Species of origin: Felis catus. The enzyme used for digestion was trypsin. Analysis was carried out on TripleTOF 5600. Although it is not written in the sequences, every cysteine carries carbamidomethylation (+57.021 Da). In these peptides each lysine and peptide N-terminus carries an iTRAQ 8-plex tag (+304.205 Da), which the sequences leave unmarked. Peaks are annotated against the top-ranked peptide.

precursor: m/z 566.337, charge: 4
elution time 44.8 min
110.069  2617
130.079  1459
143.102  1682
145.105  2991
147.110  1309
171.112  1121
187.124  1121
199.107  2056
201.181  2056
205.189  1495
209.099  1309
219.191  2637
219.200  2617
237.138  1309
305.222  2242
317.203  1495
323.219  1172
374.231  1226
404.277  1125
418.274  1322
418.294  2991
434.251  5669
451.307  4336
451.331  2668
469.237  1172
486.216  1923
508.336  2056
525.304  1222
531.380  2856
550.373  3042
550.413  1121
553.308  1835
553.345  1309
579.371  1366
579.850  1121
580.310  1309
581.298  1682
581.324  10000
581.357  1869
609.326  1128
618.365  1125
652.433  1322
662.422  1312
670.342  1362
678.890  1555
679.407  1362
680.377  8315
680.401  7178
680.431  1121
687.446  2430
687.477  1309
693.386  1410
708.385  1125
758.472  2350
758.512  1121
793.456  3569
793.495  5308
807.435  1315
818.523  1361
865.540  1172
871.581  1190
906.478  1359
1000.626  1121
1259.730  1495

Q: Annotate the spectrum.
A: 687.446 y3 +HVK | 758.472 y4 +A | 871.581 y5 +L | 1000.626 y6 +E | 579.850 y8++ +AS | 1259.730 y9 +T | 678.890 y10++ +P | 434.251 b1 +E | 581.324 b2 +F | 680.401 b3 +V | 110.069 Imm-H

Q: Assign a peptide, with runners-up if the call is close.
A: EFVLLPTASELAHVK, firm

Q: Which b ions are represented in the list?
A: b1, b2 and b3.

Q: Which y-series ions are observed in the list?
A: y3, y4, y5, y6, y8, y9 and y10.

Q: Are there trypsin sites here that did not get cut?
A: None were missed.

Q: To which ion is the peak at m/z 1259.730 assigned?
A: m/z 1259.730 is assigned as y9, that is, the last 9 residues (TASELAHVK), charge 1+.